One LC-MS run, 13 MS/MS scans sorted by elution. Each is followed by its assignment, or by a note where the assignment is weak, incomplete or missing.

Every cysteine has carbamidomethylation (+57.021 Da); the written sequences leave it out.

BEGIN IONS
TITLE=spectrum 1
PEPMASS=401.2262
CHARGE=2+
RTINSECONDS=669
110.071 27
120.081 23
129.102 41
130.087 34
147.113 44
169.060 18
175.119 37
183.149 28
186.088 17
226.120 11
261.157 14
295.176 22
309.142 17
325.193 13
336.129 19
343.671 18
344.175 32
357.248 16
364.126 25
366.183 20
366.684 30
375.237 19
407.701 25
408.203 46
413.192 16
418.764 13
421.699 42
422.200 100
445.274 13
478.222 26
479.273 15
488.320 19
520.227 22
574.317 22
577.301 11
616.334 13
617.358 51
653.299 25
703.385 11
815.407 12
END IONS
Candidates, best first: {"AGVEALNK": 0.90}
Molecular formula: C34H60N10O12 | Calculated mass: 800.4392 Da | Cleavages seen: 4 of 7 | Organism: Bos taurus
Assignments:
147.113  y1
129.102  y1-H2O
130.087  y1-NH3
574.317  y5
261.157  y2
445.274  y4

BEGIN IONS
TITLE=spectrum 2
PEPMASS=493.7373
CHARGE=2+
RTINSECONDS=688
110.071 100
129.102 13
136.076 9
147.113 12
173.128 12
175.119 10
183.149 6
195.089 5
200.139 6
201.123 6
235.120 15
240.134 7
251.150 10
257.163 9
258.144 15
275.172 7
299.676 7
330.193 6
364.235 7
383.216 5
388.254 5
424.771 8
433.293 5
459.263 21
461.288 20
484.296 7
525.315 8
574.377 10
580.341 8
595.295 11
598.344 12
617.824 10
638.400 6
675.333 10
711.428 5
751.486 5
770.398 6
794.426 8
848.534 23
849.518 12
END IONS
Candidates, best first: {"LDYPDHAR": 0.90}
Molecular formula: C43H63N13O14 | Calculated mass: 985.4617 Da | Cleavages seen: 3 of 7 | Organism: Bos taurus
Assignments:
110.071  imm(H)
595.295  y5
175.119  y1
136.076  imm(Y)
201.123  a2
383.216  y3
Likely also present: HPLLHIQK/2 at m/z 493.30, with y1 147.113, b2 235.120, y2 275.172, y3 388.254, b4 461.288, y4 525.315, b5 598.344, y5 638.400, b6 711.428, y6 751.486, y7 848.534

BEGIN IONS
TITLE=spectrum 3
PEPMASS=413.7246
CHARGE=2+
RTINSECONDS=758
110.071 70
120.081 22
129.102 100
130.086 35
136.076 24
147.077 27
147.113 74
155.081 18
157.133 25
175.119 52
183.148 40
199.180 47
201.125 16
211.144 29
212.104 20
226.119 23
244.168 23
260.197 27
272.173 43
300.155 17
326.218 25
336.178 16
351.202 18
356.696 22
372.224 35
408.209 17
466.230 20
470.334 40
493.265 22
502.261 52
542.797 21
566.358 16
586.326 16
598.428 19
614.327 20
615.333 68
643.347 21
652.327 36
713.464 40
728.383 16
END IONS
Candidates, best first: {"GVDSPVPR": 0.45, "GGPLTEPR": 0.15}
The fragments do not clearly separate these candidates.
Assignments (best match):
129.102  a2
175.119  y1
272.173  y2
652.327  b7

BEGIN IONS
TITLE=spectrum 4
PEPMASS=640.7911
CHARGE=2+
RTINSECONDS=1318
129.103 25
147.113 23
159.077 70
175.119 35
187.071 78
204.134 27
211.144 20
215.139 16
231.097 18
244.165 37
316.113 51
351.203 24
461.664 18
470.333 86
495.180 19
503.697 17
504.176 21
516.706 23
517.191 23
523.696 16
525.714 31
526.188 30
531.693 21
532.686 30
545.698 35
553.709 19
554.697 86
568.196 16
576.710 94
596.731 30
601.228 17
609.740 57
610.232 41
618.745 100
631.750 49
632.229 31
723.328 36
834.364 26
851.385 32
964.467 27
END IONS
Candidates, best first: {"DAELQDQEFGK at M+1": 0.90}
Molecular formula: C54H82N14O22 | Calculated mass: 1278.5728 Da | Cleavages seen: 7 of 10
Assignments:
187.071  b2
159.077  a2
316.113  b3
723.328  y6
851.385  y7
204.134  y2
964.467  y8
834.364  y7-NH3
129.103  y1-H2O
351.203  y3
147.113  y1

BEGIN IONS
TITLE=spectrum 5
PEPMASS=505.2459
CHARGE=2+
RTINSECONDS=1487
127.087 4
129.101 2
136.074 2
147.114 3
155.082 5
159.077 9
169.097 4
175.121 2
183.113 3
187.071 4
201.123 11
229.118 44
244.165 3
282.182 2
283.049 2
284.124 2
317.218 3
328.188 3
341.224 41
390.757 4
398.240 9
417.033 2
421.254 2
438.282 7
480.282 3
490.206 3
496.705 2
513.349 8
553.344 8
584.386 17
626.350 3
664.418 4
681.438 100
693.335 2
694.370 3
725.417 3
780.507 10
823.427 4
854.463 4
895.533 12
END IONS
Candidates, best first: {"DAEDVYGLK": 0.90}
Molecular formula: C44H68N10O17 | Calculated mass: 1008.4764 Da | Cleavages seen: 5 of 8 | Organism: Bos taurus
Assignments:
159.077  a2
187.071  b2
823.427  y7
694.370  y6
480.282  y4
147.114  y1
317.218  y3
129.101  y1-H2O
136.074  imm(Y)
Likely also present: IDVPALRPK/2 at m/z 504.81, with b2 229.118, y2 244.165, b3 328.188, y4 513.349, y5 584.386, y6 681.438, y7 780.507, y8 895.533

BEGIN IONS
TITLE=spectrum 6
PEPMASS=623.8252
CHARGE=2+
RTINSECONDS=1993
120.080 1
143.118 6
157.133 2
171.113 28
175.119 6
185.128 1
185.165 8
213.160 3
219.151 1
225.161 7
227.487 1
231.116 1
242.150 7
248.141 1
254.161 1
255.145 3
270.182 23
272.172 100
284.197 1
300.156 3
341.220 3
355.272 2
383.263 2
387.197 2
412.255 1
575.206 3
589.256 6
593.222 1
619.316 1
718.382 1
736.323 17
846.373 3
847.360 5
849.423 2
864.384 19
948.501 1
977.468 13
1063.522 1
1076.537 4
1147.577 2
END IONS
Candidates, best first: {"VAVIQFSDDPR": 0.99}
Molecular formula: C55H87N15O18 | Calculated mass: 1245.6354 Da | Cleavages seen: 9 of 10 | Organism: Bos taurus
Assignments:
272.172  y2
171.113  b2
270.182  b3
864.384  y7
736.323  y6
977.468  y8
185.165  internal-VI-CO
242.150  internal-IQ
175.119  y1
589.256  y5
143.118  a2
847.360  y7-NH3
1076.537  y9
255.145  y2-NH3
213.160  internal-VI
341.220  internal-VIQ
846.373  y7-H2O
355.272  a4
383.263  b4
387.197  y3
1147.577  y10
412.255  internal-AVIQ
120.080  imm(F)
254.161  y2-H2O
284.197  internal-AVI

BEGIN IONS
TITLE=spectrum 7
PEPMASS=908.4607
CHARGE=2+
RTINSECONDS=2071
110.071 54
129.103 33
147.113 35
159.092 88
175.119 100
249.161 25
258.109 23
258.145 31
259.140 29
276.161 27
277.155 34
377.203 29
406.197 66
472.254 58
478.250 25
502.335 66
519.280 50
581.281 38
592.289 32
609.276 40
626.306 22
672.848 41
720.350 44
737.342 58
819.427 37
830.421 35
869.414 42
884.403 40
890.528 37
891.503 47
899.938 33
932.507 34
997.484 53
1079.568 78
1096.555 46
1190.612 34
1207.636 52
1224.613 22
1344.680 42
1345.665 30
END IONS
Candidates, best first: {"GVWEHQFLVQNTTEK": 0.99}
Molecular formula: C82H122N22O25 | Calculated mass: 1814.8951 Da | Cleavages seen: 11 of 14 | Organism: Bos taurus
Assignments:
159.092  imm(W)
1079.568  y9
737.342  b6
110.071  imm(H)
997.484  b8
1207.636  y10
1096.555  b9
720.350  y6
1344.680  y11
672.848  y11 2+
884.403  b7
609.276  b5
581.281  a5
819.427  y7
830.421  y13 2+
147.113  y1
932.507  y8
1190.612  y10-NH3
899.938  precursor-NH3 2+
129.103  a2
592.289  y5
258.145  y2-H2O
377.203  y3
478.250  y4
1224.613  b10

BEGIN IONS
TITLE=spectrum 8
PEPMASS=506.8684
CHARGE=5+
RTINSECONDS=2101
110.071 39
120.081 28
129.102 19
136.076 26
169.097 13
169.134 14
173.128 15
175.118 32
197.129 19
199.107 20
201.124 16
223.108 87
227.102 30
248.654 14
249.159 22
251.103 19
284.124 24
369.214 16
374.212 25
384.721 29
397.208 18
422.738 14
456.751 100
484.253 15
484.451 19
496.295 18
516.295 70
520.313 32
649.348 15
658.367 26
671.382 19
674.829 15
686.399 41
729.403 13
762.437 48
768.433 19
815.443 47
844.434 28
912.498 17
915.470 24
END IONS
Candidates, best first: {"LPEGLRPPPPQPHDMGPAFHLAR": 0.60}
Assignments:
110.071  imm(H)
175.118  y1
120.081  imm(F)
484.451  y22 5+ 13C
397.208  b4
496.295  y4
369.214  a4
484.253  y22 5+
674.829  y12 2+
248.654  y4 2+

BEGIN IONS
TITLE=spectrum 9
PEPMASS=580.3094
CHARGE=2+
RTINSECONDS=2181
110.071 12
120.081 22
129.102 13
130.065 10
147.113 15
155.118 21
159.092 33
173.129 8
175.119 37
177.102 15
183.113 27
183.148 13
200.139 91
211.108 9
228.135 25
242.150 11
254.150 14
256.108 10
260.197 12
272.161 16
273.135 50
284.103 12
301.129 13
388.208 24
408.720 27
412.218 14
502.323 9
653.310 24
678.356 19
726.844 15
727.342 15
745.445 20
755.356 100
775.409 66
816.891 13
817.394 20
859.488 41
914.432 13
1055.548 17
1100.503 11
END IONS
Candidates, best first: {"NWNGSVEILK": 0.99}
Molecular formula: C52H82N14O16 | Calculated mass: 1158.6033 Da | Cleavages seen: 5 of 9 | Organism: Bos taurus
Assignments:
273.135  a2
859.488  y8
159.092  imm(W)
745.445  y7
147.113  y1
301.129  b2
129.102  y1-H2O
260.197  y2
284.103  b2-NH3
502.323  y4

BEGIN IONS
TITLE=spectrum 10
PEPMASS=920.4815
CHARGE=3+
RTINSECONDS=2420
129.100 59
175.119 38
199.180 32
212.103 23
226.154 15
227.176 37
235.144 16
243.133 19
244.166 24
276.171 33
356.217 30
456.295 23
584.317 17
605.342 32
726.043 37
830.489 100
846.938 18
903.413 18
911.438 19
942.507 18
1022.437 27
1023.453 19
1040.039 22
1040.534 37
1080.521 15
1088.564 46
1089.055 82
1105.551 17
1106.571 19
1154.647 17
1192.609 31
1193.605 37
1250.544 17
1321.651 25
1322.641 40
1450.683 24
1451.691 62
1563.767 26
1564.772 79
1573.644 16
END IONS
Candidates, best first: {"LLELDPPPKEDDENPNIPKPVSFR": 0.90}
Molecular formula: C124H195N31O40 | Calculated mass: 2758.4178 Da | Cleavages seen: 8 of 23
Assignments:
830.489  y7
1088.564  y19 2+
175.119  y1
1193.605  y21-H2O 2+
1040.534  y18 2+ 13C
227.176  b2
199.180  a2
605.342  y5
356.217  b3
1040.039  y18 2+
1154.647  y10

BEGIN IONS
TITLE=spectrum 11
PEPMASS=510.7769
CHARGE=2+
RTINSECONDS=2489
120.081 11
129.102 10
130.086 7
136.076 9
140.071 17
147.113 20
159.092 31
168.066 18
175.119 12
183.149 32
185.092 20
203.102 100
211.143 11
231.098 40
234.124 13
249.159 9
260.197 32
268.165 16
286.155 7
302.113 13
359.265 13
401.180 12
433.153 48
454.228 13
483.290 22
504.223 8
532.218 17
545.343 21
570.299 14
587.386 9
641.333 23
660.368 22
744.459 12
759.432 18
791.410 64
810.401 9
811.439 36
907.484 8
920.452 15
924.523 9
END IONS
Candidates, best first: {"NFGDLVSIR": 0.80}
Assignments:
759.432  y7
302.113  b3-NH3
234.124  a2
175.119  y1
120.081  imm(F)
587.386  y5
Likely also present: TEMDWVLK/2 at m/z 511.25, with y1 147.113, b2 231.098, y2 260.197, y3 359.265, y4 545.343, y5 660.368, y6 791.410, y7 920.452

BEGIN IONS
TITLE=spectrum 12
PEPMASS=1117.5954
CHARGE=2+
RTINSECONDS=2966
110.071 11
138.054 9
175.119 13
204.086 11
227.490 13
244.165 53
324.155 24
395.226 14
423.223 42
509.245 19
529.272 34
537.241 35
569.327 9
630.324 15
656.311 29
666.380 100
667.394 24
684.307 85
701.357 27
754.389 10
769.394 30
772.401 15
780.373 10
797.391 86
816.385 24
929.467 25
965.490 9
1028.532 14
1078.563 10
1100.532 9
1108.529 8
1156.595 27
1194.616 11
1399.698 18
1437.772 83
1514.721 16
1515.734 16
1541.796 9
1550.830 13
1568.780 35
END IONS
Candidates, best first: {"LNDGHFIPALGFGTGAPPEVPK": 0.90}
Molecular formula: C104H156N26O29 | Calculated mass: 2233.1532 Da | Cleavages seen: 8 of 21 | Organism: Bos taurus
Assignments:
666.380  y6
797.391  b7
684.307  b6
1437.772  y15
244.165  y2
423.223  internal-PPEV
537.241  b5
1568.780  b16
769.394  a7
656.311  a6
1156.595  y12
324.155  internal-PPE
509.245  a5
110.071  imm(H)
1078.563  b10
569.327  y5
965.490  b9

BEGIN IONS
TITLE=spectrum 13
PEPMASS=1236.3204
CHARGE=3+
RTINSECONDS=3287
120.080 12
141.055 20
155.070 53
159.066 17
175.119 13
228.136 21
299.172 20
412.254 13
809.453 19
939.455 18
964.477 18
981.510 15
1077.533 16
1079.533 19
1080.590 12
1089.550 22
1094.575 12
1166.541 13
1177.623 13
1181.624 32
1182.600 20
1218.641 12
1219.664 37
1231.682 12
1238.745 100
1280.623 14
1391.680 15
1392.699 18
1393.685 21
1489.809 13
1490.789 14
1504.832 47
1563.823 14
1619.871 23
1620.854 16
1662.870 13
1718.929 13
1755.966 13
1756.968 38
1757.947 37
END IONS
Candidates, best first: {"HVGDLGNVTADKNGVAIVDIVDPLISLSGEYSIIGR": 0.90}
Molecular formula: C163H268N44O54 | Calculated mass: 3705.9578 Da | Cleavages seen: 9 of 35
Assignments:
1504.832  y14
1757.947  b35-H2O 2+
1181.624  y11
1619.871  y15
228.136  internal-GVA
1079.533  b11
964.477  b10
981.510  y9
175.119  y1
1718.929  y16
1094.575  y10

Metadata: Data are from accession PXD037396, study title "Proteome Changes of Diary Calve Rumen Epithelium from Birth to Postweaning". The sample material stems from Bos taurus. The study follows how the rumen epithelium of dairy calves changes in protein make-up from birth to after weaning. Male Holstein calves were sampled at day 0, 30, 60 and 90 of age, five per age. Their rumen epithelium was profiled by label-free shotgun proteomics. Conditions of this sample: strain: Holstein; material: rumen epithelium. The sample was digested using trypsin. The mass spectrometer used was Q Exactive HF, with HCD as the fragmentation method.